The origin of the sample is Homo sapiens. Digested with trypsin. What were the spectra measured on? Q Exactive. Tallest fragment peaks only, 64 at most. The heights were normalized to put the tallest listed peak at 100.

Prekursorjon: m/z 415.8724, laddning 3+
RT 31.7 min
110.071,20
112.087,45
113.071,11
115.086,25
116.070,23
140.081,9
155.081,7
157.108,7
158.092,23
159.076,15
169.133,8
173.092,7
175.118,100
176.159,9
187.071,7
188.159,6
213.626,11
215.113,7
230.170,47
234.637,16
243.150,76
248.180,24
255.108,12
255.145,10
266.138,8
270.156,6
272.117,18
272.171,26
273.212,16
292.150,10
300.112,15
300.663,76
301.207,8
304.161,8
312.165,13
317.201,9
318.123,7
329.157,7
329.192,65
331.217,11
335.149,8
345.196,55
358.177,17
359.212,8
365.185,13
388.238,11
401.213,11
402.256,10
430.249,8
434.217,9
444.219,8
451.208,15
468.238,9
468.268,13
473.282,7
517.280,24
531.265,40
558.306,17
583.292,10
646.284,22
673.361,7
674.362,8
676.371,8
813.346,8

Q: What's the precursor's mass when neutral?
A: Result 1244.595 Da; calc: (m/z − 1.00728) × 3.

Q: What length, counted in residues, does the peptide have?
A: Its length is 9 residues.

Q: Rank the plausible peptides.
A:
1. (+229.16)-N(+0.98)ADDDRGPR: 0.99

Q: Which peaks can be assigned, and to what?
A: imm R-NH3 = 112.087, int. GP = 155.081, y1-H2O = 157.108, y1-NH3 = 158.092, int. AD-CO = 159.076, y1 = 175.118, int. AD = 187.071, intact tag = 230.170, y4-NH3^2 = 234.637, y4^2 = 243.150, y2-NH3 = 255.145, y2 = 272.171, y5-NH3^2 = 292.150, y5^2 = 300.663, y3-NH3 = 312.165, a1 = 317.201, int. DRG = 329.157, y3 = 329.192, b1 = 345.196, y6^2 = 358.177, a2 = 388.238, y8^2 = 451.208, y4-NH3 = 468.268, b3 = 531.265, y5-NH3 = 583.292, b4 = 646.284, y7-NH3 = 813.346

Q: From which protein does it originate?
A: Eukaryotic translation initiation factor 3 subunit A (EIF3A, Q14152), residues 1062 to 1070.

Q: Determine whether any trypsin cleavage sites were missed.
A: 1, after R6.

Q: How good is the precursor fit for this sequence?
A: The computed m/z is 415.8722; the error is therefore +0.4 ppm.